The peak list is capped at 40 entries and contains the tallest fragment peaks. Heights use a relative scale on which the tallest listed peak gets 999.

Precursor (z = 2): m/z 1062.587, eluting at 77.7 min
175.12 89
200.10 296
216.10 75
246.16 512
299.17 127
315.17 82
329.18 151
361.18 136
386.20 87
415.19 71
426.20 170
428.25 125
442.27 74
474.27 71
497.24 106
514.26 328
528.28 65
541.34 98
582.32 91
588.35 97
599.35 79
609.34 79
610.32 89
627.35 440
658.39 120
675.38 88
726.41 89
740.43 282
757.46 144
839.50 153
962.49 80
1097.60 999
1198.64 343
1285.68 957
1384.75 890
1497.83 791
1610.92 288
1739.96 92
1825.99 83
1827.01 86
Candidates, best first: {"AQVSGAIIVSTPQDVALIDAR": "99%"}
Explained intensity: 88%; Protein match: Iron-sulfur cluster carrier protein (Pden_0581, A1AZJ9); Residues: 252-272; Organism: Paracoccus denitrificans; Measured neutral mass: 2123.159 Da; Stretches of unproven order: A1-Q2, G5-A6, P12-D14, A16-L17
What each peak is: y10+ = 1097.60; y12+ = 1285.68; y13+ = 1384.75; y14+ = 1497.83; y2+ = 246.16; b7+ = 627.35; y11+ = 1198.64; b6+ = 514.26; b2+ = 200.10; y15+ = 1610.92; b8+ = 740.43; b5-NH3+ = 426.20; b9+ = 839.50; int. SGAI = 329.18; y7+ = 757.46; y3+ = 361.18; b3+ = 299.17; y6+ = 658.39; b6-NH3+ = 497.24; b7-NH3+ = 610.32; y1+ = 175.12; b4+ = 386.20; y18+ = 1825.99; int. QVS = 315.17; b7-H2O+ = 609.34; a7+ = 599.35; int. SGA = 216.10; y4+ = 474.27

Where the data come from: The sample was prepared from Paracoccus denitrificans SD1. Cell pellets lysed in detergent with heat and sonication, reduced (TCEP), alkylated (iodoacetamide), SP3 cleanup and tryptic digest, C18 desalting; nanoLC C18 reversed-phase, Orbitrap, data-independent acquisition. Proteins were cut into peptides with trypsin. Which instrument and fragmentation? Orbitrap Exploris 480 and HCD.